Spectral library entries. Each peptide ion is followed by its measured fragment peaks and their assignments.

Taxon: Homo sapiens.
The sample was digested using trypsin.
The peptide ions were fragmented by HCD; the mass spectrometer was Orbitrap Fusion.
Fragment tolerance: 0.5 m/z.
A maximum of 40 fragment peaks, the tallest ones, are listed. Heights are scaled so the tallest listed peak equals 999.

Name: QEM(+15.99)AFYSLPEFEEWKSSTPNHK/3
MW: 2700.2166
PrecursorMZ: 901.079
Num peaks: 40
129.1 114 y1-H2O
230.2 156 a2
258.1 119 b2
284.2 96 y2
388.2 574 b3-NH3
389.2 99 b3-NH3 M+1
405.2 95 b3
459.2 418 b4-NH3
460.2 88 b4-NH3 M+1
495.3 225 y4
503.2 89
578.2 124 y5-H2O
606.3 155 b5-NH3
632.2 103
683.6 102 y6
738.2 92
745.6 146 y12++
755.4 91
770.4 334 y7
771.5 138 y7 M+1
788.4 92
849.7 218
858.7 999 y14++
874.3 167
894.8 192
895.6 453 precursor-H2O+++
898.5 187 y8
915.2 215 y15++
958.7 328 y16++
968.5 120 b8-H2O
1031.7 115
1040.2 451 y17++
1041.1 121
1044.1 145
1084.6 141 y9
1085.6 90 y9 M+1
1113.8 205 y18++
1149.6 140
1213.7 96 y10
1715.8 97 y14
Reliability: 0.99

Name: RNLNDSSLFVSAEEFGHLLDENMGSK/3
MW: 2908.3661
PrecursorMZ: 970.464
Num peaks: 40
129.1 195
147.2 161 y1
228.1 258
235.1 192
524.4 156 b9++
572.4 197 y10++
613.3 200 b5
665.4 197 y6
674.5 172 y12++
758.5 169
774.7 308
775.5 203
787.5 238 b7
806.8 416
807.7 434
826.6 184
882.7 215 y16++
893.4 284 y8
895.8 202
900.5 456 b8
929.7 472
961.8 999
965.0 801
1006.6 315 y9
1007.6 152 y9 M+1
1008.9 174 b18++
1042.8 169
1047.6 239 b9
1048.6 207
1109.1 193
1123.3 370 b20++
1146.7 219 b10
1147.5 204
1174.5 211
1188.9 184
1200.7 332 y11
1201.7 351
1244.4 164
1245.2 216
1265.6 257
Reliability: 0.99

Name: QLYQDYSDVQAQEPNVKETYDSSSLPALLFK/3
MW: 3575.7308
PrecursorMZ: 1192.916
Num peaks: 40
129.2 184 y1-H2O
136.1 487 immonium Y
214.2 328 a2
242.2 313 b2
294.2 208 y2
405.2 329 b3
407.2 469 y3
422.5 181
520.4 213 y4
568.4 287
630.3 211 b5-H2O
631.3 374 b5-NH3
688.5 781 y6
689.4 289 y6 M+1
794.4 191 b6-NH3
931.2 182 b16-H2O++
946.6 204
948.5 246
995.4 179
996.4 197 b8-NH3
1005.0 677 y18++
1005.7 529
1049.2 212
1060.7 232 y19-H2O++
1062.7 273 y10
1069.8 259 y19++
1113.8 419
1152.9 345
1169.4 572 y21++
1187.2 999 precursor-H2O+++
1207.6 189
1224.8 313
1233.3 445 y22++
1283.0 306 y23++
1340.8 295 y12
1384.0 486 y25++
1419.1 202
1420.2 236
1465.5 238 y26++
1523.1 223 y27++
Reliability: 0.99